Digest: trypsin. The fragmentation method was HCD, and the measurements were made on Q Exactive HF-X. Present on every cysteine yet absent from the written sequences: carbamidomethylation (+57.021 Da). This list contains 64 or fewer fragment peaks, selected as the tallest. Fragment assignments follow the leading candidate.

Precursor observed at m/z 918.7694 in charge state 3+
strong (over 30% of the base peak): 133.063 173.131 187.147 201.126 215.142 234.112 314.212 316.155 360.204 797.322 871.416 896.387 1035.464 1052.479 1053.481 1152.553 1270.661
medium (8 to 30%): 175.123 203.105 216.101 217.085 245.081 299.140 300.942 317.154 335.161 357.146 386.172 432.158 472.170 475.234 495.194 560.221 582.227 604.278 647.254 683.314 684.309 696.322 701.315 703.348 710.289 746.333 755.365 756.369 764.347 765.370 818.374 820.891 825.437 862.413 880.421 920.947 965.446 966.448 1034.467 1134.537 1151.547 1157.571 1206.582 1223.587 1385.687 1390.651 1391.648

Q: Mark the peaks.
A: 133.06 y1; 234.11 y2; 335.16 y3; 495.19 y4; 582.23 y5; 710.29 y7; 797.32 y8; 896.39 y9; 215.14 b2; 314.21 b3; 1157.57 b10; 1270.66 b11; 1385.69 b12; 765.37 b14^2+; 880.42 b16^2+; 216.10 y2-H2O; 217.09 y2-NH3; 317.15 y3-H2O; 756.37 b14-H2O^2+; 820.89 b15-H2O^2+; 871.42 b16-H2O^2+; 920.95 b17-H2O^2+; 187.15 a2; 173.13 internal-TV-CO; 201.13 internal-TV; 203.11 internal-TT

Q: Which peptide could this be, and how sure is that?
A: TIVYNVNHSELDGSETVVSGASCTTN, probability 0.99

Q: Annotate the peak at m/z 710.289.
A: mz=710.289; ion=y7; description=the last 7 residues (GASCTTN), charge 1+

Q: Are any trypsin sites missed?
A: It has none.

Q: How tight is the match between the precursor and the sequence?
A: Against the calculated m/z of 918.7556, the error is +15.0 ppm.